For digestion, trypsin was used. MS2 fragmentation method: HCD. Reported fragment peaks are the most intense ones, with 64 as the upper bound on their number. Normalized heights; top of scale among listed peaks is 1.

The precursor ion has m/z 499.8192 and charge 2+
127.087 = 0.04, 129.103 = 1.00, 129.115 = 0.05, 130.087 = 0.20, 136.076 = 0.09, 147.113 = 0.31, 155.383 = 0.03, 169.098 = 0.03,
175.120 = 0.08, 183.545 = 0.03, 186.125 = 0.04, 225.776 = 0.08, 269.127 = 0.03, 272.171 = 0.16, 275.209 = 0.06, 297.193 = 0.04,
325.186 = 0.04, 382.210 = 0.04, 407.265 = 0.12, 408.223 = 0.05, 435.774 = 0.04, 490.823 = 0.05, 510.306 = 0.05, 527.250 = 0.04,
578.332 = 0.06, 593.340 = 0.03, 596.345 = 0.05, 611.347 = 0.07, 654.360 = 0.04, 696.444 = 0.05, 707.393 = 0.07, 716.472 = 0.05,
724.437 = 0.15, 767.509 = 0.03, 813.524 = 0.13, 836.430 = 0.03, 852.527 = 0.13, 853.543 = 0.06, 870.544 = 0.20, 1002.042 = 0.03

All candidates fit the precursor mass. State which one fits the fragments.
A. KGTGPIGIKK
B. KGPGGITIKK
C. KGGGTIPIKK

Best fit: B
For the b and y ions, the match counts are 10 for A, 12 for B and 10 for C.

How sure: high, 99%
Fragment matches: 129.103 y1-H2O, 130.087 y1-NH3, 147.113 y1, 169.098 b2-NH3, 186.125 b2, 269.127 GPGG internal, 275.209 y2, 325.186 PGGI internal, 407.265 y8++, 435.774 y9++, 490.823 precursor-H2O++, 510.306 b6, 593.340 b7-H2O, 611.347 b7, 696.444 a8, 716.472 y7, 724.437 b8, 813.524 y8, 852.527 b9, 870.544 y9